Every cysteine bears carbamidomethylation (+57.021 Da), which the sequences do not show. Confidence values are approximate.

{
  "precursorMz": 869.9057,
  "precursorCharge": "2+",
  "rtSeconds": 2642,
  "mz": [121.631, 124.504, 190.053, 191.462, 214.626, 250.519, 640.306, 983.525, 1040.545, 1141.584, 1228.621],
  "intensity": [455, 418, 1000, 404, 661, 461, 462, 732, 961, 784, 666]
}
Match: [Acetyl]-M[Oxidation]YGTSTGPQTGINTPR, 90%
Calculated monoisotopic mass: 1737.7992 Da | Mass error: -1.4 ppm | Explained intensity: 59% | Bond coverage: 5 of 15 | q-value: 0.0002 | Order taken from the database: Y2-T4, P8-R16
Identified fragments: {"190.053": "b1", "983.525": "y9", "1040.545": "y10", "1141.584": "y11", "1228.621": "y12"}

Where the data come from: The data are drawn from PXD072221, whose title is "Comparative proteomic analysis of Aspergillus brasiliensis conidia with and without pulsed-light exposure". Taxonomy: Aspergillus brasiliensis CBS 101740. Conditions of this sample: strain: CBS 101740; material: conidia; treatment: untreated control; dose: 0 J/cm2. Enzyme: trypsin. The experiment used Q Exactive HF as its mass spectrometer.